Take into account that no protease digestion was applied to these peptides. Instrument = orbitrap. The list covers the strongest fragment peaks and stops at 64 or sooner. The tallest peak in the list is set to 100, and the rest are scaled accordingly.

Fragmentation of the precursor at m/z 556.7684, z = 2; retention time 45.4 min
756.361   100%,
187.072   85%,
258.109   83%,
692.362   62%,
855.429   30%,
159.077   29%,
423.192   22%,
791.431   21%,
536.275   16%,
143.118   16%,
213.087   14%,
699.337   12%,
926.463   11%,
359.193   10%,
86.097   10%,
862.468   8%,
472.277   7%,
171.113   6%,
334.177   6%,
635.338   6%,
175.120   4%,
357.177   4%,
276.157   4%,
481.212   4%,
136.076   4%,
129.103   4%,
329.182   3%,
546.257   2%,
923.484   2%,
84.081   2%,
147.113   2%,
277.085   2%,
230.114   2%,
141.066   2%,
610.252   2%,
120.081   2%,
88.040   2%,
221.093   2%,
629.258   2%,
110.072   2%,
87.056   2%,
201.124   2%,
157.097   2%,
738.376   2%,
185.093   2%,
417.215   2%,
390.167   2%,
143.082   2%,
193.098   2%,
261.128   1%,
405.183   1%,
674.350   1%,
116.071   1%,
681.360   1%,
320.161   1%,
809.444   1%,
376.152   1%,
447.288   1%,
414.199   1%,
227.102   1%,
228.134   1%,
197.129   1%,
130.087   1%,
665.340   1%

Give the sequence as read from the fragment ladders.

The neutral mass of the precursor (m/z 556.7684, 2+) is 1111.522 Da.

Take water plus a proton (19.018) as the start and read the y series from the C-terminus:
y1 147.113: +128.095 = K
y2 276.157: +129.044 = E
y3 423.192: +147.035 = M(+15.99)
y4 536.275: +113.083 = L/I
y5 699.337: +163.062 = Y
y6 756.361: +57.024 = G
y7 855.429: +99.068 = V
y8 926.463: +71.034 = A
Delta mass, final y ion to intact peptide (MH+): 186.07 = tentatively W, or A + D, or E + G, order unknown

b series read N-terminus first; origin at a proton (1.007):
b(n) 187.072: +186.065 = tentatively W, or A + D, or E + G, order unknown
b(n) 258.109: +71.037 = A
b(n) 357.177: +99.068 = V
b(n) 414.199: +57.022 = G

Result: [186.065]AVGYLM(+15.99)EK, incomplete where a mass is shown. Mass does not tell L from I, so L stands for either.

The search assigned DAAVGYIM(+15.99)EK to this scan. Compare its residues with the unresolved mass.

DA accounts for the 186.065 gap (calc. 186.064).
The whole peptide comes to 1111.522 Da, against 1111.522 measured.

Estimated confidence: almost certain
Fragment annotation: 84.081 -> imm(K-17); 86.097 -> imm(L/I); 88.040 -> a1; 129.103 -> y1-18; 130.087 -> y1-17; 136.076 -> imm(Y); 143.082 -> internal AA; 143.118 -> internal AV-28; 147.113 -> y1; 157.097 -> internal VG; 159.077 -> a2; 171.113 -> internal AV; 187.072 -> b2; 193.098 -> internal GY-28; 221.093 -> internal GY; 228.134 -> internal AVG; 230.114 -> a3; 258.109 -> b3; 261.128 -> internal IM(+15.99); 276.157 -> y2; 277.085 -> internal M(+15.99)E; 320.161 -> internal VGY; 329.182 -> a4; 334.177 -> internal GYI; 357.177 -> b4; 359.193 -> y3-64; 390.167 -> internal IM(+15.99)E; 405.183 -> y3-18; 414.199 -> b5; 423.192 -> y3; 472.277 -> y4-64; 481.212 -> internal GYIM(+15.99); 536.275 -> y4; 635.338 -> y5-64; 692.362 -> y6-64; 699.337 -> y5; 756.361 -> y6; 791.431 -> y7-64; 855.429 -> y7; 862.468 -> y8-64; 926.463 -> y8